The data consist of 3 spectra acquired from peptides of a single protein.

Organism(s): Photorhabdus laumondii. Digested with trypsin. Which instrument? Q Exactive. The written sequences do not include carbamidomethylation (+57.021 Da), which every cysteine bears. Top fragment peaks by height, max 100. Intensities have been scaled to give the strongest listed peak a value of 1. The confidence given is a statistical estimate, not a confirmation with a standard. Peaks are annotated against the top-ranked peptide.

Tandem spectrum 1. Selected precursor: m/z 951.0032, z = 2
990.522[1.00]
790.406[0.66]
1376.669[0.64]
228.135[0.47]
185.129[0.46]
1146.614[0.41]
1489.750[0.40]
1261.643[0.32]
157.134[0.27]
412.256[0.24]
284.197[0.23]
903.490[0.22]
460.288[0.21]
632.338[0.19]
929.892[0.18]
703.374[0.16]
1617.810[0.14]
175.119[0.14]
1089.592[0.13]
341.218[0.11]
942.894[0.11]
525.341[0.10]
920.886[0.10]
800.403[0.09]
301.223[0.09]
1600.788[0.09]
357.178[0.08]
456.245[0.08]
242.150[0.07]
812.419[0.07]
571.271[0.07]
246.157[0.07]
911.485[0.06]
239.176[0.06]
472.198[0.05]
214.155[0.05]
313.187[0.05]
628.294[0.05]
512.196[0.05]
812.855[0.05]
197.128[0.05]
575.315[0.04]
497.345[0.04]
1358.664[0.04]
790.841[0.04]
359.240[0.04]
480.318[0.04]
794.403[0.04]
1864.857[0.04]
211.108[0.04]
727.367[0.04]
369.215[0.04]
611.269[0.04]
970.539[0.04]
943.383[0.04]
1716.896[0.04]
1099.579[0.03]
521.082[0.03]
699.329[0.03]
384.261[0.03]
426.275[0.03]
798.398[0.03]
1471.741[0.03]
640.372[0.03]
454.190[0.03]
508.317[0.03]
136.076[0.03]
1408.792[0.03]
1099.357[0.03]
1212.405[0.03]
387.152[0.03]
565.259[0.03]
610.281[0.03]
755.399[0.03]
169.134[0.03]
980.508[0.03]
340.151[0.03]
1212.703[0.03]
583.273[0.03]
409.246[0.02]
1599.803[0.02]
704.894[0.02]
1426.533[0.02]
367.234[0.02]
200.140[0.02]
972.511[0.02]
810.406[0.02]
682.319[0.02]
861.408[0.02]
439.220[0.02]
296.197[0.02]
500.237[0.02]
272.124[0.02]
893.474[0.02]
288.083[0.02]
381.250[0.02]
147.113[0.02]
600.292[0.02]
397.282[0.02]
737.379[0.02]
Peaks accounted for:
y1 +R: 175.119
y2 +A: 246.157
y3 +L: 359.240
y4 +T: 460.288
y5 +D: 575.315
y6 +G: 632.338
y7 +A: 703.374
y8 +S: 790.406
y9 +I: 903.490
y10 +S: 990.522
y11 +V: 1089.592
y12 +G: 1146.614
y13 +D: 1261.643
y14 +D: 1376.669
y15 +L: 1489.750
y16 +Q: 1617.810
b2 +AI: 185.129
b3 +V: 284.197
b4 +Q: 412.256
b5 +L: 525.341
b6 +D: 640.372
b7 +D: 755.399
b8 +G: 812.419
b9 +V: 911.485
y10-H2O: 972.511
y14-H2O: 1358.664
y15-H2O: 1471.741
y16-H2O: 1599.803
y16-NH3: 1600.788
y16-H2O++: 800.403
b5-NH3: 508.317
b7-H2O: 737.379
b8-H2O: 794.403
b9-H2O: 893.474
b10-H2O: 980.508
a2: 157.134
a4: 384.261
a5: 497.345
int VQ-CO: 200.140
int QL-CO: 214.155
int VQ: 228.135
int QL: 242.150
int DGV: 272.124
int DDG: 288.083
int IVQ: 341.218
int QLD: 357.178
int DDGV: 387.152
int VQLD: 456.245
int QLDD: 472.198
Best candidate: AIVQLDDGVSISAGDTLAR
P(correct): 0.99

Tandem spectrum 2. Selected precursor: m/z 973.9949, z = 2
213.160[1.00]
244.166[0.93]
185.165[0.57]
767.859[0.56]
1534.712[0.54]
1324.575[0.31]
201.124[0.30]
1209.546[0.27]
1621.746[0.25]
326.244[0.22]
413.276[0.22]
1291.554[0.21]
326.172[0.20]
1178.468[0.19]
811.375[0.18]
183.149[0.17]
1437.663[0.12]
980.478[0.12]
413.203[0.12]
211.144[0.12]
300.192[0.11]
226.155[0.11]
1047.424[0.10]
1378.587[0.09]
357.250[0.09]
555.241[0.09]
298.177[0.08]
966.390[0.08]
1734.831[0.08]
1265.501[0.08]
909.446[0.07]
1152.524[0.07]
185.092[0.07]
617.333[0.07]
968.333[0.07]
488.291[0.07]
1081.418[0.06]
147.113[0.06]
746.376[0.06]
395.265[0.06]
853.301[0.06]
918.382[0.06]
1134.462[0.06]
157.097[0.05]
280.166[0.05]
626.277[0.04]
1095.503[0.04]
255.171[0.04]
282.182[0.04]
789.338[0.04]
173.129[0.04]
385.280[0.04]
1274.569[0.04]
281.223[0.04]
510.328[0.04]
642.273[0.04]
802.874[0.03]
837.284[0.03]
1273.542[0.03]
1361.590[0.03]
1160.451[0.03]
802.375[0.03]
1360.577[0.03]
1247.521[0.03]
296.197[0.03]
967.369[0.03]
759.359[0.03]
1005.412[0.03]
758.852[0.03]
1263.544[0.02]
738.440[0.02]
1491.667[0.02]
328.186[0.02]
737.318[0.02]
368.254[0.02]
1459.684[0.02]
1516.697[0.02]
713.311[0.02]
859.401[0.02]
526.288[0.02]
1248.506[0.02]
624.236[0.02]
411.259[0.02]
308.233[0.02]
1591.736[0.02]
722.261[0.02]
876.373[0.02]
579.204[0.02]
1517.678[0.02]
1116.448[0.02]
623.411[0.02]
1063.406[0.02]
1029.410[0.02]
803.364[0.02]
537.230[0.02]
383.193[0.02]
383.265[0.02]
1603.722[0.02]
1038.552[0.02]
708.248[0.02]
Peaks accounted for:
y1 +K: 147.113
y2 +P: 244.166
y3 +I: 357.250
y4 +M: 488.291
y5 +E: 617.333
y6 +E: 746.376
y7 +Y: 909.446
y8 +A: 980.478
y9 +D: 1095.503
y10 +G: 1152.524
y11 +G: 1209.546
y12 +D: 1324.575
y13 +L: 1437.663
y14 +P: 1534.712
y14++: 767.859
y15 +S: 1621.746
y15++: 811.375
y16 +I: 1734.831
b2 +LV: 213.160
b3 +I: 326.244
b4 +S: 413.276
b5 +P: 510.328
b6 +L: 623.411
b7 +D: 738.440
b11: 1038.552
b14 +YEE: 1459.684
y2-H2O: 226.155
y14-H2O: 1516.697
y14-NH3: 1517.678
y14-H2O++: 758.852
y15-H2O: 1603.722
y15-H2O++: 802.375
y16-NH3++: 859.401
b3-H2O: 308.233
b4-H2O: 395.265
a2: 185.165
a4: 385.280
int SP-CO: 157.097
int IS-CO: 173.129
int PL-CO: 183.149
int SP: 185.092
int IS: 201.124
int PL: 211.144
int ISP-H2O: 280.166
int VIS-H2O: 282.182
int ISP: 298.177
int VIS: 300.192
int PLD: 326.172
int PLDG: 383.193
int ISPL: 411.259
int SPLD: 413.203
int PLDGGD: 555.241
y14-H2O++ iso1: 759.359
y15-H2O++ iso1: 802.874
y15-H2O++ iso2: 803.364
Best candidate: LVISPLDGGDAYEEMIPK
P(correct): 0.99

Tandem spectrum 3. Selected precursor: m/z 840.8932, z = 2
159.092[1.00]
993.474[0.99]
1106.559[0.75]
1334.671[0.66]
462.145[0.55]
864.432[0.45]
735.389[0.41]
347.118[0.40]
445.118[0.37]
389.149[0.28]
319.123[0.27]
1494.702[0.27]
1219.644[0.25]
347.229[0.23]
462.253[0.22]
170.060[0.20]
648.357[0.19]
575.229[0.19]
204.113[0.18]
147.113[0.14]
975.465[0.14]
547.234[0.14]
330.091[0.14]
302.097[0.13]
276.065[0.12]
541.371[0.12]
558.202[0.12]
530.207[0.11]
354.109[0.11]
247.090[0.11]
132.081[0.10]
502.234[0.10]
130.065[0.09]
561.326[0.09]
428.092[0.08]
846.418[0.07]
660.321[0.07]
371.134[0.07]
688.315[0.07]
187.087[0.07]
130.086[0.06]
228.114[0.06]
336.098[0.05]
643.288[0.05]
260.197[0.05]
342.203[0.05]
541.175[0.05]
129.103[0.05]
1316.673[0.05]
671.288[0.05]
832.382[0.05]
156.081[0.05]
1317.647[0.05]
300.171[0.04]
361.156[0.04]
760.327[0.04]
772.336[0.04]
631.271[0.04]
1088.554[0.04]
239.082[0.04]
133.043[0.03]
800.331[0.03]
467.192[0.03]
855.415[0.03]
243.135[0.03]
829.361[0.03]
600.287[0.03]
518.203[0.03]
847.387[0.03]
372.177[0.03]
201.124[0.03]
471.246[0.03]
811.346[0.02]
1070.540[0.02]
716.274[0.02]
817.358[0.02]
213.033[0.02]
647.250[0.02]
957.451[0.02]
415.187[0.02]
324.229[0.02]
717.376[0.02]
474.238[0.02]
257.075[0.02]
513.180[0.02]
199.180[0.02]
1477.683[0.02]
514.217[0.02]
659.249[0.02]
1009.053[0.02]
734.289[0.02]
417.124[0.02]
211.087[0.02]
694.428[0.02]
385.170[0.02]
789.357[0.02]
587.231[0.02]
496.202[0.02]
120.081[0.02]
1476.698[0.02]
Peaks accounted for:
y1 +K: 147.113
y2 +I: 260.197
y3 +S: 347.229
y4 +D: 462.253
y5 +V: 561.326
y6 +S: 648.357
y7 +S: 735.389
y8 +E: 864.432
y9 +E: 993.474
y10 +L: 1106.559
y11 +L: 1219.644
y12 +D: 1334.671
y13 +C: 1494.702
b2 +WC: 347.118
b3 +D: 462.145
b4 +L: 575.229
b5 +L: 688.315
b6 +E: 817.358
y1-H2O: 129.103
y1-NH3: 130.086
y7-H2O: 717.376
y8-H2O: 846.418
y9-H2O: 975.465
y10-H2O: 1088.554
y12-NH3: 1317.647
y13-H2O: 1476.698
y13-NH3: 1477.683
a2: 319.123
a4: 547.234
a5: 660.321
a6: 789.357
p-NH3++: 832.382
int SI: 201.124
int LE: 243.135
int CD: 276.065
int DLL: 342.203
int LEE: 372.177
int CDL: 389.149
int DLLE: 471.246
int CDLL: 502.234
immonium C(cam): 133.043
immonium W: 159.092
Best candidate: WCDLLEESSVDSIK
P(correct): 0.99

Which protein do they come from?
DNA-directed RNA polymerase subunit beta' (rpoC, Q7N9A3).

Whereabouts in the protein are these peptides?
WCDLLEESSVDSIK (868-881), AIVQLDDGVSISAGDTLAR (1105-1123), LVISPLDGGDAYEEMIPK (1175-1192).

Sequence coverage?
4% of the protein: 51 of 1406 residues.